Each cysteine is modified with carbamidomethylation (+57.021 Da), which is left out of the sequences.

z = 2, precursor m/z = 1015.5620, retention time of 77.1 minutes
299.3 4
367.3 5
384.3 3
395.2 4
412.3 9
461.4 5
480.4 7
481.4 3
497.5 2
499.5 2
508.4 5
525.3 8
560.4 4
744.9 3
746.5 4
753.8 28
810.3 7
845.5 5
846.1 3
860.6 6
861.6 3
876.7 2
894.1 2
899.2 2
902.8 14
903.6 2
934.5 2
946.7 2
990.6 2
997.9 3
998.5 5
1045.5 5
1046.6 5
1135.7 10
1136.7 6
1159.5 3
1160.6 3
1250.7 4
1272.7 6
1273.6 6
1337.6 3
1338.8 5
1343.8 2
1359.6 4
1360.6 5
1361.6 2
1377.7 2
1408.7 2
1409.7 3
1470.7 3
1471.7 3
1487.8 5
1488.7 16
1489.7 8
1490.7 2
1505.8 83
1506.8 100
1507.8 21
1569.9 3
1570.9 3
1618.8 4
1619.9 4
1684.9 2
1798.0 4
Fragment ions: 461.4 (y4), 560.4 (y5 +V), 746.5 (y6 +W), 860.6 (y7 +N), 1135.7 (y9 +KF), 1250.7 (y10 +D), 1337.6 (y11 +S), 1408.7 (y12 +A), 1505.8 (y13 +P), 753.8 (y13²⁺), 1618.8 (y14 +L), 810.3 (y14²⁺), 845.5 (y15²⁺ +A), 902.8 (y16²⁺ +N), 412.3 (b4), 525.3 (b5 +L), 1470.7 (b13), 1569.9 (b14 +V), 990.6 (y8-NH3), 1487.8 (y13-H2O), 1488.7 (y13-NH3), 395.2 (b4-NH3), 508.4 (b5-NH3), 384.3 (a4), 497.5 (a5), 861.6 (y7+i), 1136.7 (y9+i), 1471.7 (b13+i), 1489.7 (y13-NH3+i), 1570.9 (b14+i), 1619.9 (y14+i)
Proposed peptide: LLNALPASDKFNWVNLSK
Match confidence: almost certain
Calculated monoisotopic mass: 2029.0997 Da; Error: +4.8 ppm; Backbone bonds with an ion: 12 of 17; Observed mass: 2029.109 Da

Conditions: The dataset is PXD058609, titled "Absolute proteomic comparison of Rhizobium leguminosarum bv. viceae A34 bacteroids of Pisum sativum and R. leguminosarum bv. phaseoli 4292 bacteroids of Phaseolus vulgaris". Recorded for this sample: material: root nodule bacteroids. Digestion enzyme: trypsin. How were the spectra acquired? On LTQ Orbitrap, using CID. MS2 resolution: low (0.5 m/z tolerance).